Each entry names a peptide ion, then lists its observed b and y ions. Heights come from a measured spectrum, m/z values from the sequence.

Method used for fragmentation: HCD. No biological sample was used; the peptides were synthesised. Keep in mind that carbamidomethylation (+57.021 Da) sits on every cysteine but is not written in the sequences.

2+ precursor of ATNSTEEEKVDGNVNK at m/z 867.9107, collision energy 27
    147.113 Th, 22 y1
    173.092 Th, 12 b2
    261.156 Th, 82 y2
    287.135 Th, 16 b3
    360.224 Th, 16 y3
    374.167 Th, 16 b4
    531.289 Th, 91 y5
    604.257 Th, 10 b6
    646.315 Th, 60 y6
    681.331 Th, 18 y12++
    688.302 Th, 9 b13++
    724.847 Th, 41 y13++
    733.300 Th, 14 b7
    737.836 Th, 8 b14++
    745.384 Th, 49 y7
    781.868 Th, 100 y14++
    832.392 Th, 35 y15++
    862.342 Th, 16 b8
    873.479 Th, 38 y8
    990.437 Th, 10 b9
    1002.521 Th, 43 y9
    1089.506 Th, 39 b10
    1131.564 Th, 45 y10
    1204.533 Th, 73 b11
    1260.607 Th, 42 y11
    1361.654 Th, 29 y12
    1375.597 Th, 12 b13
    1448.686 Th, 17 y13
    1474.666 Th, 33 b14
    1588.708 Th, 13 b15

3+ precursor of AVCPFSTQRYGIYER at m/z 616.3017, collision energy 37
    171.113 Th, 12 b2
    175.119 Th, 48 y1
    304.162 Th, 10 y2
    331.143 Th, 7 b3
    467.225 Th, 7 y3
    593.304 Th, 9 y9++
    636.820 Th, 28 y10++
    637.330 Th, 32 y5
    710.354 Th, 37 y11++
    758.881 Th, 100 y12++
    800.394 Th, 10 y6
    838.896 Th, 32 y13++

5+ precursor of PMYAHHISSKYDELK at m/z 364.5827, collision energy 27
    147.113 Th, 94 y1
    229.101 Th, 58 b2
    246.444 Th, 18 b6+++
    260.197 Th, 90 y2
    313.150 Th, 8 b8+++
    369.163 Th, 100 b6++
    389.239 Th, 10 y3
    392.164 Th, 40 b3
    398.216 Th, 10 y6++
    425.705 Th, 11 b7++
    441.732 Th, 23 y7++
    452.902 Th, 32 y11+++
    463.201 Th, 25 b4
    476.581 Th, 19 y12+++
    477.556 Th, 8 b12+++
    485.248 Th, 72 y8++
    504.266 Th, 47 y4
    512.737 Th, 9 b9++
    530.935 Th, 28 y13+++
    600.260 Th, 95 b5
    610.320 Th, 35 y10++
    667.330 Th, 92 y5
    678.849 Th, 7 y11++
    737.319 Th, 23 b6
    795.425 Th, 21 y6
    969.489 Th, 10 y8

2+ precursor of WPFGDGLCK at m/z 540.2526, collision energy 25
    147.113 Th, 6 y1
    284.139 Th, 15 b2
    307.143 Th, 9 y2
    398.687 Th, 10 y7++
    431.208 Th, 6 b3
    447.213 Th, 93 y8++
    477.249 Th, 18 y4
    592.276 Th, 5 y5
    603.256 Th, 4 b5
    649.297 Th, 58 y6
    773.362 Th, 2 b7
    796.366 Th, 57 y7
    893.419 Th, 100 y8
    933.392 Th, 4 b8

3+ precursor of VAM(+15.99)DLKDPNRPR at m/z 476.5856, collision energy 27
    171.113 Th, 7 b2
    175.119 Th, 1 y1
    272.172 Th, 1 y2
    318.148 Th, 1 b3
    320.188 Th, 100 y5++
    377.701 Th, 2 y6++
    433.175 Th, 2 b4
    441.749 Th, 5 y7++
    498.291 Th, 8 y8++
    546.259 Th, 1 b5
    555.804 Th, 17 y9++
    629.322 Th, 27 y10++
    639.369 Th, 7 y5
    664.841 Th, 18 y11++
    789.381 Th, 19 b7

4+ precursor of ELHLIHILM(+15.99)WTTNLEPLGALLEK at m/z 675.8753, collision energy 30
    147.113 Th, 7 y1
    243.134 Th, 5 b2
    380.193 Th, 6 b3
    389.239 Th, 4 y3
    420.763 Th, 52 y8++
    493.277 Th, 4 b4
    502.324 Th, 5 y4
    558.815 Th, 12 b9++
    577.980 Th, 4 b14+++
    630.382 Th, 34 y6
    651.855 Th, 5 b10++
    702.379 Th, 12 b11++
    809.924 Th, 30 b13++
    840.519 Th, 100 y8
    866.466 Th, 20 b14++
    930.987 Th, 5 b15++
    969.562 Th, 4 y9
    969.588 Th, 4 b8
    1116.623 Th, 5 b9